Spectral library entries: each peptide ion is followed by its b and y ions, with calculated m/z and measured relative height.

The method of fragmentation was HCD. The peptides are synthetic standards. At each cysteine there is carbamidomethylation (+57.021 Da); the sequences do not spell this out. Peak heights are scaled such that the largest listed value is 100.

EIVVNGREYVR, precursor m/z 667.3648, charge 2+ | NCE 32
175.119=100% [y1]
243.134=80% [b2]
342.202=40% [b3]
437.251=20% [y3]
546.301=20% [y9²⁺]
602.844=60% [y10²⁺]
1159.611=40% [b10]

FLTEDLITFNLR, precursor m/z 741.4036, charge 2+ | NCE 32
175.119=10% [y1]
261.160=41% [b2]
288.203=5% [y2]
362.207=12% [b3]
402.246=10% [y3]
491.250=2% [b4]
549.314=21% [y4]
606.277=7% [b5]
650.362=95% [y5]
719.361=3% [b6]
763.446=77% [y6]
876.530=44% [y7]
991.557=60% [y8]
1120.600=43% [y9]
1221.647=100% [y10]
1334.731=5% [y11]

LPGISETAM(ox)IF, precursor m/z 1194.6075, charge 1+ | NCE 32
211.144=12% [b2]
268.166=71% [b3]
279.170=6% [y2]
381.250=27% [b4]
426.206=20% [y3]
468.282=22% [b5]
597.324=34% [b6]
698.372=41% [b7]
769.409=56% [b8]
916.444=100% [b9]
1029.529=31% [b10]
1081.523=37% [y10]

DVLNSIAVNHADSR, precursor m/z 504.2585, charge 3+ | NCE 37
175.119=39% [y1]
215.103=55% [b2]
262.151=100% [y2]
293.141=8% [y5²⁺]
328.187=4% [b3]
350.162=11% [y6²⁺]
377.178=9% [y3]
399.696=8% [y7²⁺]
435.215=28% [y8²⁺]
442.230=2% [b4]
448.215=22% [y4]
491.757=9% [y9²⁺]
535.273=11% [y10²⁺]
585.274=25% [y5]
592.294=7% [y11²⁺]
699.317=51% [y6]
798.385=40% [y7]
869.422=75% [y8]
982.506=11% [y9]
1069.538=11% [y10]
1183.581=1% [y11]

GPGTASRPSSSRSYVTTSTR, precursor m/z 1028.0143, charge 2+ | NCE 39
155.081=43% [b2]
175.119=100% [y1]
212.103=24% [b3]
276.167=20% [y2]
313.151=22% [b4]
363.199=24% [y3]
384.188=20% [b5]
464.246=15% [y4]
565.294=28% [y5]
627.321=83% [b7]
664.362=20% [y6]
714.857=20% [y13²⁺]
811.406=15% [b9]
827.426=20% [y7]
890.435=13% [b18²⁺]
914.458=35% [y8]
940.958=78% [b19²⁺]
1228.603=15% [b13]

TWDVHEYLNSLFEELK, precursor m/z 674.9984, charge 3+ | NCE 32
147.113=25% [y1]
260.197=29% [y2]
288.134=34% [b2]
320.148=4% [b5²⁺]
333.179=6% [y5²⁺]
384.669=6% [b6²⁺]
389.239=14% [y3]
403.161=12% [b3]
466.201=4% [b7²⁺]
502.230=3% [b4]
518.282=24% [y4]
579.764=5% [b9²⁺]
623.280=4% [b10²⁺]
639.289=10% [b5]
665.350=100% [y5]
761.383=18% [y12²⁺]
768.331=24% [b6]
778.435=22% [y6]
810.917=6% [y13²⁺]
865.467=30% [y7]
868.430=14% [y14²⁺]
931.394=26% [b7]
961.470=9% [y15²⁺]
979.509=26% [y8]
1044.479=19% [b8]
1092.594=9% [y9]
1158.521=9% [b9]
1245.553=8% [b10]
1255.657=11% [y10]
1384.699=7% [y11]

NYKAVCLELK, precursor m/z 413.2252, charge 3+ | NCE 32
136.074=70% [immonium Y]
147.113=79% [y1]
251.665=5% [y4²⁺]
260.197=100% [y2]
278.114=5% [b2]
331.681=11% [y5²⁺]
381.215=5% [y6²⁺]
389.239=43% [y3]
406.208=3% [b3]
477.246=18% [b4]
480.781=19% [y8²⁺]
502.324=93% [y4]
562.313=4% [y9²⁺]
576.314=7% [b5]
662.354=67% [y5]
736.345=2% [b6]
761.423=20% [y6]
832.460=40% [y7]